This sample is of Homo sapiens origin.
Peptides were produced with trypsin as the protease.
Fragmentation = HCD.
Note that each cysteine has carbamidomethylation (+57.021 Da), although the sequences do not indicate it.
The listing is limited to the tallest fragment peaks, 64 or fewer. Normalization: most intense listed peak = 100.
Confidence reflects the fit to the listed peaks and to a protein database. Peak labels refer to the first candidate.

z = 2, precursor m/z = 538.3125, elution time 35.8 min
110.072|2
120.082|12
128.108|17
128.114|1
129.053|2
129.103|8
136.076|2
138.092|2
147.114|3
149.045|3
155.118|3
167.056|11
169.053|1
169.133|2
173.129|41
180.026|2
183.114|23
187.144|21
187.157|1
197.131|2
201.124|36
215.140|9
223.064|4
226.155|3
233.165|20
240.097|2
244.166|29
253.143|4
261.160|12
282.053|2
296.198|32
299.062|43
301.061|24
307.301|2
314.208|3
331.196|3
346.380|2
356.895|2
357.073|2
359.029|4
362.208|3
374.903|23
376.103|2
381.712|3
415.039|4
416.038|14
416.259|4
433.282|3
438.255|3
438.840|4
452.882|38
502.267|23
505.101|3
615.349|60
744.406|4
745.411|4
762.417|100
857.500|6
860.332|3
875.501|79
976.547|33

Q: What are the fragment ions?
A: {"147.114": "y1", "244.166": "y2", "331.196": "y3", "502.267": "y5", "615.349": "y6", "762.417": "y7", "381.712": "y7(2+)", "875.501": "y8", "438.255": "y8(2+)", "976.547": "y9", "201.124": "b2", "314.208": "b3", "129.103": "y1-H2O", "226.155": "y2-H2O", "744.406": "y7-H2O", "857.500": "y8-H2O", "183.114": "b2-H2O", "296.198": "b3-H2O", "173.129": "a2", "187.144": "internal-TL-CO", "215.140": "internal-TL", "233.165": "internal-LF-CO", "261.160": "internal-LF", "362.208": "internal-TLF", "120.082": "imm F"}

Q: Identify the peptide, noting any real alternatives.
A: VTLFLNGSPK
P(correct): 99%

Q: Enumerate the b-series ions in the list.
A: b2 and b3.

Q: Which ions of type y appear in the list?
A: y1, y2, y3, y5, y6, y7, y8 and y9.